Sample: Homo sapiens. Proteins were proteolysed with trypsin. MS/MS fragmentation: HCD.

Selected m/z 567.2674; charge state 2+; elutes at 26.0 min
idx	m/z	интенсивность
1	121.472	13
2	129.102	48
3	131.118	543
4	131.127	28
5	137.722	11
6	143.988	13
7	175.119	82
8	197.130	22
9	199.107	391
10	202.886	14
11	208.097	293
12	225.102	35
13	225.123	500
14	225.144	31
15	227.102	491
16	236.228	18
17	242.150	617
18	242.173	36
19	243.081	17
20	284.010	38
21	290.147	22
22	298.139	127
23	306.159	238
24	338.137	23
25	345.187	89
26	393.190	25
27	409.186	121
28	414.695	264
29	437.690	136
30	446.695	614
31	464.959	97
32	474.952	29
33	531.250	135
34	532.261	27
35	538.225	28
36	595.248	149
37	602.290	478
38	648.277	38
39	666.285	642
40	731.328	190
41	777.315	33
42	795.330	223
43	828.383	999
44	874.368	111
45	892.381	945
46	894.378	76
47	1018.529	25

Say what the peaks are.
175.12,y1
409.19,y3
538.23,y4
595.25,y5
666.29,y6
795.33,y7
892.38,y8
446.70,y8(2+)
242.15,b2
345.19,y3-CH4SO
531.25,y5-CH4SO
602.29,y6-CH4SO
648.28,y6-H2O
731.33,y7-CH4SO
777.32,y7-H2O
828.38,y8-CH4SO
874.37,y8-H2O
414.70,y8-CH4SO(2+)
437.69,y8-H2O(2+)
225.12,b2-NH3
199.11,internal PE-CO
227.10,internal PE
298.14,internal PEA

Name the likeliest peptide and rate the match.
LQPEAGESM(ox)R (firm)